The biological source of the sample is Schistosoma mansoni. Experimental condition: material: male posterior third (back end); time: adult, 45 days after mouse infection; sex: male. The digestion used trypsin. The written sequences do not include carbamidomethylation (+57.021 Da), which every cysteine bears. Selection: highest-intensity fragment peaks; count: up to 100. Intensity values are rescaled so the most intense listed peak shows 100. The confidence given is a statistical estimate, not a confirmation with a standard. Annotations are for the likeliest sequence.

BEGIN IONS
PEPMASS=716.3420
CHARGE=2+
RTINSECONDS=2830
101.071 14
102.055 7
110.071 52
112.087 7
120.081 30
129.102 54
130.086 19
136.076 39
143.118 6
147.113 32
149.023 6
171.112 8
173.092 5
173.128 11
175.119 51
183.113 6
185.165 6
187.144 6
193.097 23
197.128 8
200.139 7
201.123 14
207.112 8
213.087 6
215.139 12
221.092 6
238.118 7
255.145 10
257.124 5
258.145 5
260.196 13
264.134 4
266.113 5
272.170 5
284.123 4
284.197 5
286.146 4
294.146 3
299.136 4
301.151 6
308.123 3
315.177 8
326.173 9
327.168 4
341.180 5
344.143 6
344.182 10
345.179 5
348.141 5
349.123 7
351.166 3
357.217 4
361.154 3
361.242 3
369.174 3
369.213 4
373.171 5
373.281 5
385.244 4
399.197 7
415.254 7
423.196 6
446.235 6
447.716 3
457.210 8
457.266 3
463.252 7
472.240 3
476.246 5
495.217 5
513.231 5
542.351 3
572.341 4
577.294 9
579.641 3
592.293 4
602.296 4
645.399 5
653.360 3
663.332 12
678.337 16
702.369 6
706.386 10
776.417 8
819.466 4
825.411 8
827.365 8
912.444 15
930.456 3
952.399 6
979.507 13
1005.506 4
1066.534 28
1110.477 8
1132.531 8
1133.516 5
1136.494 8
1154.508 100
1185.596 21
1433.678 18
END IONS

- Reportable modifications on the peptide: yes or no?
  No.

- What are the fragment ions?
  * 175.119 = y(1) +R
* 272.170 = y(2) +P
* 446.235 = y(4) +SS
* 706.386 = y(6) +IF
* 819.466 = y(7) +I
* 979.507 = y(8) +C
* 1066.534 = y(9) +S
* 602.296 = y(10)++ +H
* 255.145 = y(2)-NH3
* 345.179 = y(6)-NH3++
* 1185.596 = y(10)-H2O
* 348.141 = b(3)-H2O
* 349.123 = b(3)-NH3
* 361.154 = internal-SCI
* 110.071 = immonium H
* 112.087 = immonium R-NH3
* 120.081 = immonium F

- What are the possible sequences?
  NNHSCIIFSSPR - almost certain, 99%

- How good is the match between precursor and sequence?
  The mass error is -2.1 ppm, as the calculated m/z is 716.3435.

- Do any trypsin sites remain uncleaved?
  None.

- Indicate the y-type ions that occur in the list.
  y1, y2, y4, y6, y7, y8, y9 and y10.